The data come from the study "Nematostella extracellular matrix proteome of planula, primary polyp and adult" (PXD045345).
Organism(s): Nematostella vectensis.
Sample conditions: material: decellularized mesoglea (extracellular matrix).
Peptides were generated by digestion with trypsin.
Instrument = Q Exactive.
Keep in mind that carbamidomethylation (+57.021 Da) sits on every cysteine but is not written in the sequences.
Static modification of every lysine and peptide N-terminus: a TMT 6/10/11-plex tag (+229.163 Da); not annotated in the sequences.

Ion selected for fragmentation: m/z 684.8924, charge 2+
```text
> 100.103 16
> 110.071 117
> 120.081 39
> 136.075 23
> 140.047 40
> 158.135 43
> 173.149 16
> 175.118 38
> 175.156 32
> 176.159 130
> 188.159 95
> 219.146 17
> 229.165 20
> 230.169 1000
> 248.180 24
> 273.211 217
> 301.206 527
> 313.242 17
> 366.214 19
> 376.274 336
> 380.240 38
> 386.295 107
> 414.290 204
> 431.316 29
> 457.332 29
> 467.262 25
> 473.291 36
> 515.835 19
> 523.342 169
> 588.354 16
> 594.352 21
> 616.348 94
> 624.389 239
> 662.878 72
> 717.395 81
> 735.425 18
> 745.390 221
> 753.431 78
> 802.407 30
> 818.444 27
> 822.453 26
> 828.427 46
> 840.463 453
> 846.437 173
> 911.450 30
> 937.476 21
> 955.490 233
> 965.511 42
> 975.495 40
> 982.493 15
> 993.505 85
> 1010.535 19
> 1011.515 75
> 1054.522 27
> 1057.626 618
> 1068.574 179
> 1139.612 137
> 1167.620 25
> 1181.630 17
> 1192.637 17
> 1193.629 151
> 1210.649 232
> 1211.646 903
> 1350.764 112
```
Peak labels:
y1 +K	376.274
y2 +F	523.342
y3 +T	624.389
y4 +E	753.431
y5 +S	840.463
y6 +D	955.490
y7 +I	1068.574
b1 +A	301.206
b2 +I	414.290
b4 +DS	616.348
b5 +E	745.390
b6 +T	846.437
b7 +F	993.505
y4-H2O	735.425
y5-H2O	822.453
y6-H2O	937.476
b6-H2O	828.427
b7-H2O	975.495
a1	273.211
a2	386.295
a4	588.354
a5	717.395
a6	818.444
a7	965.511
imm. F	120.081
tag ion	230.169
Candidate sequences:
#1 AIDSETFK (0.99)
Modified residues: only the fixed ones
Theoretical neutral mass: 1367.7702 Da
Mass error: +0.0 ppm
Matched intensity: 58%
Bond coverage: 7 of 7
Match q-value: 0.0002
Protein: EF-hand domain-containing protein (NEMVEDRAFT_v1g89117, A7RPR4)
Residues: 315-322
Protein's organism: Nematostella vectensis
Measured neutral mass: 1367.770 Da